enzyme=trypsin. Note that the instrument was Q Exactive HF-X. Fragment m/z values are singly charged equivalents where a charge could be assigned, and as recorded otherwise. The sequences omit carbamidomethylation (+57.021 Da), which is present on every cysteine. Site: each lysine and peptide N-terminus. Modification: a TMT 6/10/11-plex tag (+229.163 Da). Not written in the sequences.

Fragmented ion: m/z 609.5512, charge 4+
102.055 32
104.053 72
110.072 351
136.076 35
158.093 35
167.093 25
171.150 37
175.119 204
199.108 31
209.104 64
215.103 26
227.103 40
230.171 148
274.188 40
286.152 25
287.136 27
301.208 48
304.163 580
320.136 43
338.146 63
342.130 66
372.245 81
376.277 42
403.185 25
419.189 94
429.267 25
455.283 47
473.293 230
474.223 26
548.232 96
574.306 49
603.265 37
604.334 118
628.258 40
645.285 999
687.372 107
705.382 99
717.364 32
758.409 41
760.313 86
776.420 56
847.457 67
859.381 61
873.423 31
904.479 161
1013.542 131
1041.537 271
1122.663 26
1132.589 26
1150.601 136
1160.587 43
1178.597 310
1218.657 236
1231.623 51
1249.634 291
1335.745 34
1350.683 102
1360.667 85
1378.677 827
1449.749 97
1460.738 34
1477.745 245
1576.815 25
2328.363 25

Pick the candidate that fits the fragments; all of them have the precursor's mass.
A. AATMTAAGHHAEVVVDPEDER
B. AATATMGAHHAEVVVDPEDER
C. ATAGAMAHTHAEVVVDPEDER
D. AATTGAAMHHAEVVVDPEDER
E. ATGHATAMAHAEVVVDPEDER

A.

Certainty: 99%
Annotation:
175.119 y1+
304.163 y2+
419.189 y3+
548.232 y4+
645.285 y5+
760.313 y6+
859.381 y7+
301.208 b1+
372.245 b2+
473.293 b3+
604.334 b4+
705.382 b5+
776.420 b6+
847.457 b7+
904.479 b8+
1041.537 b9+
1178.597 b10+
1249.634 b11+
1378.677 b12+
1477.745 b13+
1576.815 b14+
158.093 y1-NH3+
286.152 y2-H2O+
287.136 y2-NH3+
628.258 y5-NH3+
455.283 b3-H2O+
687.372 b5-H2O+
758.409 b6-H2O+
1160.587 b10-H2O+
1231.623 b11-H2O+
1360.667 b12-H2O+
1013.542 a9+
1150.601 a10+
1350.683 a12+
1449.749 a13+
199.108 internal PE-CO
209.104 internal HA
215.103 internal VD
227.103 internal PE
320.136 internal HAE-H2O
338.146 internal HAE
342.130 internal DPE
403.185 internal AGHH
102.055 imm E
104.053 imm M
110.072 imm H
230.171 intact tag